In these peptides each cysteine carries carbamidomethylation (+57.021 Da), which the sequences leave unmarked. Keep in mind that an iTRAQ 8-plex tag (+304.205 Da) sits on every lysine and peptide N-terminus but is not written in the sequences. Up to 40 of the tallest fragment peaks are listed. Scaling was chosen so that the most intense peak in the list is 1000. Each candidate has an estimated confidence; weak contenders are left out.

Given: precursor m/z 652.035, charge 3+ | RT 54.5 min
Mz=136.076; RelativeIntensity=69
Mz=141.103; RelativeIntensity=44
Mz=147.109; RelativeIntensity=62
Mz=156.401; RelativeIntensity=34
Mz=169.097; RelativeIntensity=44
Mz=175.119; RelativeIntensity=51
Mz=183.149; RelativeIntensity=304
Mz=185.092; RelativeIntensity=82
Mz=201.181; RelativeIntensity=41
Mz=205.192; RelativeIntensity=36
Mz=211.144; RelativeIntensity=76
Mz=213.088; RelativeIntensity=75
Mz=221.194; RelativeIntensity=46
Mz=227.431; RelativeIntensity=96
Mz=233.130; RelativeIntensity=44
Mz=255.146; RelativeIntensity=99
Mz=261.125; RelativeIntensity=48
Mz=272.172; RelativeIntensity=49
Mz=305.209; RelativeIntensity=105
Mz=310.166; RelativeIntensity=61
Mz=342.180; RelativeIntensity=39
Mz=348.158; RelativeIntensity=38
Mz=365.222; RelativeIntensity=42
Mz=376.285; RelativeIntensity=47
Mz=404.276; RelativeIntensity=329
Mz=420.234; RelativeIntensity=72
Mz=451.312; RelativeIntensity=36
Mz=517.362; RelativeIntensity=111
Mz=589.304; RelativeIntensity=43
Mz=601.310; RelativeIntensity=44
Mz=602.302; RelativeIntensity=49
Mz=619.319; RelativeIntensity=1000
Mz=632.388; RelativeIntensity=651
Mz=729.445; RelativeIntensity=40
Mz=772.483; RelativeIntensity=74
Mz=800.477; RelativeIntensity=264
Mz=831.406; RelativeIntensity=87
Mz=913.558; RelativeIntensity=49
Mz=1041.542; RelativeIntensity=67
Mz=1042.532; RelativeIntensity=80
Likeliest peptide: VLDPAIPIPDPYSPR
Probability: 99%
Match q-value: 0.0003
Stretches of unproven order: P7-I8, P9-D10, P11-S13
Annotated peaks:
- y1, 175.119
- y2, 272.172
- y5, 619.319
- y5^2, 310.166
- y7, 831.406
- y9, 1041.542
- b1, 404.276
- b2, 517.362
- b3, 632.388
- b4, 729.445
- b5, 800.477
- b6, 913.558
- y2-17, 255.146
- y3-17, 342.180
- y5-18, 601.310
- y5-17, 602.302
- a1, 376.285
- a5, 772.483
- PA-28 internal, 141.103
- PA internal, 169.097
- IP-28 internal, 183.149
- SP internal, 185.092
- IP internal, 211.144
- DP internal, 213.088
- PY-28 internal, 233.130
- PY internal, 261.125
- immonium Y, 136.076

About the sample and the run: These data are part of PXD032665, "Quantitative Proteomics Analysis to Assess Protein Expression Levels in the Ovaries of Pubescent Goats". Biological source: Capra hircus. Recorded for this sample: strain: Anhui white goat; material: ovary; itraq mix: prepubertal and pubertal ovaries. enzyme=trypsin. Acquisition was done on Q Exactive HF.